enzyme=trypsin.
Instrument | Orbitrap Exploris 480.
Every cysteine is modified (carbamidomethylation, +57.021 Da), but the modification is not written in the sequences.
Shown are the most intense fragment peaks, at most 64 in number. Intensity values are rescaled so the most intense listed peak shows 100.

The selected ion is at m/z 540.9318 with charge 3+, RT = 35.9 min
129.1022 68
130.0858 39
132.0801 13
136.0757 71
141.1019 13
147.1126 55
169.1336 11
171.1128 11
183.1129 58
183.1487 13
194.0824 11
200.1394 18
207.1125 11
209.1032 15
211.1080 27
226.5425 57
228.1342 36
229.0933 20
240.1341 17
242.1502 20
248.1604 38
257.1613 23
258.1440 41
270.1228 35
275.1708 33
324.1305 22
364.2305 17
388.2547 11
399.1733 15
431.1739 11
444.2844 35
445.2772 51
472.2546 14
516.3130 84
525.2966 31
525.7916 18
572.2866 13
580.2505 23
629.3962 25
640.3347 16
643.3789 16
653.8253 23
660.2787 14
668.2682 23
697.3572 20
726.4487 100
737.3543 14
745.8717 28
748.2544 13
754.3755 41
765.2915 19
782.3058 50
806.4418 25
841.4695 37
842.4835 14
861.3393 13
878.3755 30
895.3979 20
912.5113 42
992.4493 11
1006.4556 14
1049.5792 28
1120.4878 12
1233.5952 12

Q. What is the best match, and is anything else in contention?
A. QWYEAHYAQPVTK
Reliability: firm
Competing matches: none found

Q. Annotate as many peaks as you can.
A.
ion	m/z
y(1)	147.1126
y(2)	248.1604
y(4)	444.2844
y(6)	643.3789
y(7)	806.4418
y(8) 2+	472.2546
y(11) 2+	653.8253
y(1)-H2O	129.1022
y(1)-NH3	130.0858
b(5)-H2O	660.2787
b(6)-H2O 2+	399.1733
b(9)-H2O 2+	580.2505
imm(Y)	136.0757
Likely also present: LNNTEHADPLAGLQK (3+), giving b(2) 228.1342, y(2) 275.1708, y(3) 388.2547, y(4) 445.2772, y(5) 516.3130, y(6) 629.3962, y(7) 726.4487, y(9) 912.5113, b(9) 992.4493, y(10) 1049.5792, b(12) 1233.5952